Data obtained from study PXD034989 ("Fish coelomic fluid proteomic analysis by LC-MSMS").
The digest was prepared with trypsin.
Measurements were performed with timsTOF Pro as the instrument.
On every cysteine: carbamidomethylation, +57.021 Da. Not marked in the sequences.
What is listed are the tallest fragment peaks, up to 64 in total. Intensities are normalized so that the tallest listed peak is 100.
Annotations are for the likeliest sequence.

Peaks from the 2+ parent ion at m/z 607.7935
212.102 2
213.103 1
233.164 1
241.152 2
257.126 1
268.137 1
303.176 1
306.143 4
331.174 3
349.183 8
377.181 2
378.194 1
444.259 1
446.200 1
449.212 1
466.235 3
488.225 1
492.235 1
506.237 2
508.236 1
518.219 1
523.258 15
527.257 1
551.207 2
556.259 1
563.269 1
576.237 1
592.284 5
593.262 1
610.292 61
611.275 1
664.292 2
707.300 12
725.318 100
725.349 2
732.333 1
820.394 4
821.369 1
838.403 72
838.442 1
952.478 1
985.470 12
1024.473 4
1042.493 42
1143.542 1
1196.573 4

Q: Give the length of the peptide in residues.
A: Length: 11 residues.

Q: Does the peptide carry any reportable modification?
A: No, there is none to report.

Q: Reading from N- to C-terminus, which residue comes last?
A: Arginine [R].

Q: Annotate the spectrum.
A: 303.176 y2, 466.235 y3, 523.258 y4, 610.292 y5, 725.318 y6, 838.403 y7, 985.470 y8, 1042.493 y9, 1143.542 y10, 377.181 b4, 449.212 y3-17, 506.237 y4-17, 592.284 y5-18, 593.262 y5-17, 820.394 y7-18, 821.369 y7-17, 1024.473 y9-18, 563.269 y10-18^2+, 212.102 b3-18, 349.183 a4, 306.143 internal TGF

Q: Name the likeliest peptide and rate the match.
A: ATGFLDSGYQR
Posterior probability: 0.99
Alternatives: none found

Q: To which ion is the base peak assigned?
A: The identity of the m/z 725.318 peak is y6: the last 6 residues (DSGYQR), charge 1+.

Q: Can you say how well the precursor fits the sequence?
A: The theoretical value, m/z 607.7937, yields a relative error of -0.2 ppm.

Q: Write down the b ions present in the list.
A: b4.

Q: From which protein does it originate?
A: Alpha-2-macroglobulin-like protein 1 (A0A8C7UEI2, Oncorhynchus mykiss), residues 945 to 955; number of other genes with the same peptide: 10.